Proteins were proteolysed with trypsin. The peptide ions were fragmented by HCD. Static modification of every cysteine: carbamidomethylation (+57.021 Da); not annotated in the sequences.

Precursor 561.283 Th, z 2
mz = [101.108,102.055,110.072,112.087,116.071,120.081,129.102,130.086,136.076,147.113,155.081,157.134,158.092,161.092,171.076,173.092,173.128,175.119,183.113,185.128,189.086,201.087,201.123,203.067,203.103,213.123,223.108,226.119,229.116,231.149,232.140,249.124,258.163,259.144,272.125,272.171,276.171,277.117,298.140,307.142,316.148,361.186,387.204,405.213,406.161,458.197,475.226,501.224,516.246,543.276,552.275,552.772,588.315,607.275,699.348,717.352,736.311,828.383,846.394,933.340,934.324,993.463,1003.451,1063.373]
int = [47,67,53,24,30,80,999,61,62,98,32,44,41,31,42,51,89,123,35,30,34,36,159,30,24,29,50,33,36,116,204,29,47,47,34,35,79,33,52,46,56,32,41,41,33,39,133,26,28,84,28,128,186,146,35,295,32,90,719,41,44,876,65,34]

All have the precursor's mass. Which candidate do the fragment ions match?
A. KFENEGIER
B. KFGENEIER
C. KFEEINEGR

C. How many b and y ions match? 6 for A, 4 for B and 10 for C.

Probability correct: 99%
Annotation:
| m/z | ion |
|---|---|
| 175.119 | y1 |
| 232.140 | y2 |
| 361.186 | y3 |
| 475.226 | y4 |
| 588.315 | y5 |
| 717.352 | y6 |
| 846.394 | y7 |
| 993.463 | y8 |
| 276.171 | b2 |
| 405.213 | b3 |
| 158.092 | y1-NH3 |
| 458.197 | y4-NH3 |
| 699.348 | y6-H2O |
| 828.383 | y7-H2O |
| 258.163 | b2-H2O |
| 259.144 | b2-NH3 |
| 387.204 | b3-H2O |
| 516.246 | b4-H2O |
| 101.108 | a1 |
| 552.275 | precursor-H2O++ |
| 552.772 | precursor-NH3++ |
| 249.124 | int. FE-CO |
| 277.117 | int. FE |
| 406.161 | int. FEE |
| 102.055 | immonium E |
| 112.087 | immonium R-NH3 |
| 120.081 | immonium F |